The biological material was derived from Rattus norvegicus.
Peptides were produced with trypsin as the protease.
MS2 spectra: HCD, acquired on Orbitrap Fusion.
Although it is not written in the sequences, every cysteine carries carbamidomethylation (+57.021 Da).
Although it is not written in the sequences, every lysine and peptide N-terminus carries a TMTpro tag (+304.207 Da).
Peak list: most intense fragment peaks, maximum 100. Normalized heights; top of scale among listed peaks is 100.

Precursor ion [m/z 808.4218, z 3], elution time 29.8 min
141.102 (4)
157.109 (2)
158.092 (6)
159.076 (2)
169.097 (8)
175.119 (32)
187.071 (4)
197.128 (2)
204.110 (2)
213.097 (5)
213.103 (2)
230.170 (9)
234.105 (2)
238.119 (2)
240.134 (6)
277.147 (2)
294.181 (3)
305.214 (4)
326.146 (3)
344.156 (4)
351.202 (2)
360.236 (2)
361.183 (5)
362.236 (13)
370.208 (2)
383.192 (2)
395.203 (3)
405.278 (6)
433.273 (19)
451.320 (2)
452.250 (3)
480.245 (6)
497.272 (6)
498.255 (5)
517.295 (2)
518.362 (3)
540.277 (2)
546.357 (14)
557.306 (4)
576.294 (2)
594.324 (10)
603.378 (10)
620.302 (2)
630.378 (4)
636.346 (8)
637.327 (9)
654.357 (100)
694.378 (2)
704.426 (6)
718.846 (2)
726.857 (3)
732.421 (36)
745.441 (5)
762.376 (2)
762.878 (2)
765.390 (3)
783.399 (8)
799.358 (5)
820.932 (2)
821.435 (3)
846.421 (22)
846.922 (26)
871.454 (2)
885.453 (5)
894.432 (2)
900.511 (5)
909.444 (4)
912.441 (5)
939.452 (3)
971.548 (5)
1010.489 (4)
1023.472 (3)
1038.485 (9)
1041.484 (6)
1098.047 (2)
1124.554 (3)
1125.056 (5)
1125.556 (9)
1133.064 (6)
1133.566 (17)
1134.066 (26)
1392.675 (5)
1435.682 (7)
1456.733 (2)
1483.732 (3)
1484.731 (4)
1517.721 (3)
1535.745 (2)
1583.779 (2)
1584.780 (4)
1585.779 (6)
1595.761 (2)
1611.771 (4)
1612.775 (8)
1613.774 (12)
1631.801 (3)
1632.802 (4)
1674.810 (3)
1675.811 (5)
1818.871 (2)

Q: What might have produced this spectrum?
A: GAIGEPAAPSAREEEPPVGER - 99%

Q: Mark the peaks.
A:
- 175.119: y(1)
- 361.183: y(3)
- 557.306: y(5)
- 654.357: y(6)
- 783.399: y(7)
- 912.441: y(8)
- 1041.484: y(9)
- 726.857: y(13)++
- 762.376: y(14)++
- 846.421: y(16)++
- 939.452: y(18)++
- 362.236: b(1)
- 433.273: b(2)
- 546.357: b(3)
- 603.378: b(4)
- 732.421: b(5)
- 900.511: b(7)
- 971.548: b(8)
- 820.932: b(14)++
- 885.453: b(15)++
- 157.109: y(1)-H2O
- 158.092: y(1)-NH3
- 344.156: y(3)-NH3
- 540.277: y(5)-NH3
- 636.346: y(6)-H2O
- 637.327: y(6)-NH3
- 765.390: y(7)-H2O
- 894.432: y(8)-H2O
- 1023.472: y(9)-H2O
- 1435.682: y(13)-NH3
- 1674.810: y(16)-NH3
- 405.278: a(2)
- 518.362: a(3)
- 704.426: a(5)
- 141.102: PA-CO internal
- 159.076: SA internal
- 169.097: PA internal
- 187.071: GE internal
- 197.128: PV internal
- 240.134: PAA internal
- 294.181: PPV internal
- 351.202: PPVG internal
- 383.192: PVGE internal
- 480.245: PPVGE internal
- 305.214: whole tag
- 762.878: y(14)++ isotope
- 821.435: b(14)++ isotope
- 846.922: y(16)++ isotope
- 1675.811: y(16)-NH3 isotope